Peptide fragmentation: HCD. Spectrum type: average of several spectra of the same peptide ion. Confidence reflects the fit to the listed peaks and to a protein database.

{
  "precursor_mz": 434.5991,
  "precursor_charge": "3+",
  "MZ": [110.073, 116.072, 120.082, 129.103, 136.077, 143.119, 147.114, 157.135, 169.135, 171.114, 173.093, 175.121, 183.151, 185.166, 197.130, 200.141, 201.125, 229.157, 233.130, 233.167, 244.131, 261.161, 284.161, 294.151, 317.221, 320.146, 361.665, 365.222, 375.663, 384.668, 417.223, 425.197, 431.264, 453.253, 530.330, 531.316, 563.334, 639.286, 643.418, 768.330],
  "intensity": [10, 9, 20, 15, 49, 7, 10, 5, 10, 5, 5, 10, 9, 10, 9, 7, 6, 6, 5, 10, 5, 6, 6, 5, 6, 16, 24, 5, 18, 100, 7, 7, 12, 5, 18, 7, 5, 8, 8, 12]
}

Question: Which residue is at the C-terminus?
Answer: Lysine, symbol K.

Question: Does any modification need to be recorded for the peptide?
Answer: No modification to report.

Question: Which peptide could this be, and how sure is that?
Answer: VPVSIYLVNGIK - 0.99

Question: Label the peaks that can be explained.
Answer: 129.103 is y(1)-H2O; 136.077 is imm(Y); 147.114 is y(1); 169.135 is a(2); 197.130 is b(2); 284.161 is internal PVS; 317.221 is y(3); 365.222 is b(4)-H2O; 431.264 is y(4); 530.330 is y(5); 643.418 is y(6)